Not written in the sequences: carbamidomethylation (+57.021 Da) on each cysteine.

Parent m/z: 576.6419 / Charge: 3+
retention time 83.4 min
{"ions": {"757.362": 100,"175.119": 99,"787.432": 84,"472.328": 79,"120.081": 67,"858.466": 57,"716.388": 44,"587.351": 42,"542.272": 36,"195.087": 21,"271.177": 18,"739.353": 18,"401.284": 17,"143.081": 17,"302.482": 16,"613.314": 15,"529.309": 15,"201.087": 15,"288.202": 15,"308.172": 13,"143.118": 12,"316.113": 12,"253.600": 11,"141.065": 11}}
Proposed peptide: HGISFASGLAAEDALLR (confidence 0.99)
Chemical formula: C76H122N22O24 | Monoisotopic mass: 1726.9002 Da | Mass error: +2.1 ppm | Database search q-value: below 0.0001
Fragment annotation:
b(8): 757.362
y(1): 175.119
y(7): 787.432
y(4): 472.328
immonium F: 120.081
y(8): 858.466
y(6): 716.388
y(5): 587.351
b(5): 542.272
b(2): 195.087
y(2)-17: 271.177
b(8)-18: 739.353
y(3): 401.284
int. AA: 143.081
b(6): 613.314
int. AE: 201.087
y(2): 288.202
b(3): 308.172
int. AED: 316.113

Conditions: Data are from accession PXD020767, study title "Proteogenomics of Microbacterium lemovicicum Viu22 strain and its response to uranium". Organism of origin: Microbacterium sp. LEw-1055. Conditions of this sample: strain: Viu22. Digestion protease: trypsin. The spectra were recorded on Q Exactive HF.